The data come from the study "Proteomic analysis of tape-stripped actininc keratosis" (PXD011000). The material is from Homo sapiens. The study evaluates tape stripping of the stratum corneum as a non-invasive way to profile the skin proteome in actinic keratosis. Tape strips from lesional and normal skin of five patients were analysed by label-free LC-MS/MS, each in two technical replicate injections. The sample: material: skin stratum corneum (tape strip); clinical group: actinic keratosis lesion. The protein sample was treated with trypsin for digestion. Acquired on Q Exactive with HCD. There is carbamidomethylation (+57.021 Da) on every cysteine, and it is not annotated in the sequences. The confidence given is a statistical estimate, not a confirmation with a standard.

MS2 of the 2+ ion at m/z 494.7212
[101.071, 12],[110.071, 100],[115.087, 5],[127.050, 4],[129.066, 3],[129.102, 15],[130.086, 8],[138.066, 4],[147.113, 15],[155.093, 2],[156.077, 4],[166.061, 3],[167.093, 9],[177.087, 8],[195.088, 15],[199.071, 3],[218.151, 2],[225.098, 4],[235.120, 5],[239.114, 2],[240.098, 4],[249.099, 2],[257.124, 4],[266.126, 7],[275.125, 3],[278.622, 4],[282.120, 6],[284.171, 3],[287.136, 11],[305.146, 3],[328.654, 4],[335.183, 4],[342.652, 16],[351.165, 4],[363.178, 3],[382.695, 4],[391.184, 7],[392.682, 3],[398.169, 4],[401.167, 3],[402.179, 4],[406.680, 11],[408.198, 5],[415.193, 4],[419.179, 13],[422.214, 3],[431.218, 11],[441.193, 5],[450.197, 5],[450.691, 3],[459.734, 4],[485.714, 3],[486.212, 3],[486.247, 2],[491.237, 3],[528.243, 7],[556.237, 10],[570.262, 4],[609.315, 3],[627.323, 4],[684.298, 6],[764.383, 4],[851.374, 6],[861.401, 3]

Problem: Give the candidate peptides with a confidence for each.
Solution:
- HGSHHQQSA: almost certain

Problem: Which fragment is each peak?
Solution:
ion	m/z
Imm-H	110.07
b6^2	342.65
b2	195.09
b4	419.18
Imm-Q	101.07
y3-H2O	287.14
b7^2	406.68
b5	556.24
a2	167.09
y2	177.09
int(HQ)	266.13
a4	391.18
a5	528.24
b6	684.30
y8	851.37
b3	282.12
b8-H2O^2	441.19
b8^2	450.20
int(SH)	225.10
b5^2	278.62
y4-H2O	415.19
y5	570.26
int(QQ)	257.12
b7-NH3^2	398.17
b4-H2O	401.17
p-NH3^2	486.21
p-H2O^2	485.71
y3	305.15
int(HH)	275.13

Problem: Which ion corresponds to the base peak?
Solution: The signal at m/z 110.071 is annotated Imm-H: the immonium ion of histidine.

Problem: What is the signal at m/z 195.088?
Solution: The peak at m/z 195.088 belongs to b2, i.e. the first 2 residues (HG), charge 1+.

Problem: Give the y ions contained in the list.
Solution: y2, y3, y5 and y8.